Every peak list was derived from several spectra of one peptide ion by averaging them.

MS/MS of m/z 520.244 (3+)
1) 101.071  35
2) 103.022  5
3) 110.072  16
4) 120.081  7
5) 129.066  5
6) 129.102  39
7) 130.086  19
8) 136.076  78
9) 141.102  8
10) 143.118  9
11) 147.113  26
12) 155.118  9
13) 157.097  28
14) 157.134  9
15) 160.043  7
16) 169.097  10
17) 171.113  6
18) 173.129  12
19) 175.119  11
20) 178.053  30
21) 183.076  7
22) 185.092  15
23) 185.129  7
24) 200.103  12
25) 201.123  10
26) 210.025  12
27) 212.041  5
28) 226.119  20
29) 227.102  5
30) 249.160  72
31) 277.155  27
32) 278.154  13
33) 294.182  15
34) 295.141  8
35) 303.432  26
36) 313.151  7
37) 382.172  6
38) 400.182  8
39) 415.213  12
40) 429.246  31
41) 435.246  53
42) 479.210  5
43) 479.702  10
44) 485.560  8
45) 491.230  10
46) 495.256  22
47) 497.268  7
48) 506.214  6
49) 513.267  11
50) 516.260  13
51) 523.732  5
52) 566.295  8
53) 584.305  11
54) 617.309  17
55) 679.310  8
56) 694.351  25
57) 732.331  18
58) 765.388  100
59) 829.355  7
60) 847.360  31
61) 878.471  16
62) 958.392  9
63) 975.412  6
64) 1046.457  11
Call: SPQSLAQDDTTHMK
Estimated probability: 99%
Molecular formula: C63H103N19O25S | Bonds covered: 13 of 13 | Protein match: Hydroxamate siderophore receptor FhuE (fhuE, P16869) | Protein positions: 440-453 | Taxon: Escherichia coli | Residues whose order the peaks leave open: none
Matched peaks:
1) 101.071  35 "imm(Q)"
2) 103.022  5 "unknown"
3) 110.072  16 "imm(H)"
4) 120.081  7 "unknown"
5) 129.066  5 "unknown"
6) 129.102  39 "y1-18"
7) 130.086  19 "y1-17"
8) 136.076  78 "unknown"
9) 141.102  8 "unknown"
10) 143.118  9 "unknown"
11) 147.113  26 "y1"
12) 155.118  9 "unknown"
13) 157.097  28 "a2"
14) 157.134  9 "unknown"
15) 160.043  7 "unknown"
16) 169.097  10 "unknown"
17) 171.113  6 "unknown"
18) 173.129  12 "unknown"
19) 175.119  11 "unknown"
20) 178.053  30 "unknown"
21) 183.076  7 "unknown"
22) 185.092  15 "b2"
23) 185.129  7 "unknown"
24) 200.103  12 "unknown"
25) 201.123  10 "unknown"
26) 210.025  12 "unknown"
27) 212.041  5 "unknown"
28) 226.119  20 "unknown"
29) 227.102  5 "unknown"
30) 249.160  72 "unknown"
31) 277.155  27 "unknown"
32) 278.154  13 "y2"
33) 294.182  15 "unknown"
34) 295.141  8 "b3-18"
35) 303.432  26 "unknown"
36) 313.151  7 "b3"
37) 382.172  6 "b4-18"
38) 400.182  8 "b4"
39) 415.213  12 "y3"
40) 429.246  31 "unknown"
41) 435.246  53 "unknown"
42) 479.210  5 "y8-18^2"
43) 479.702  10 "y8-17^2"
44) 485.560  8 "unknown"
45) 491.230  10 "y13^3"
46) 495.256  22 "b5-18"
47) 497.268  7 "internal PQSLA"
48) 506.214  6 "unknown"
49) 513.267  11 "b5"
50) 516.260  13 "y4"
51) 523.732  5 "y9^2"
52) 566.295  8 "b6-18"
53) 584.305  11 "b6"
54) 617.309  17 "y5"
55) 679.310  8 "y12-17^2"
56) 694.351  25 "b7-18"
57) 732.331  18 "y6"
58) 765.388  100 "unknown"
59) 829.355  7 "y7-18"
60) 847.360  31 "y7"
61) 878.471  16 "unknown"
62) 958.392  9 "y8-17"
63) 975.412  6 "y8"
64) 1046.457  11 "y9"

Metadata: Derived from Escherichia coli. Peptides were fragmented with HCD.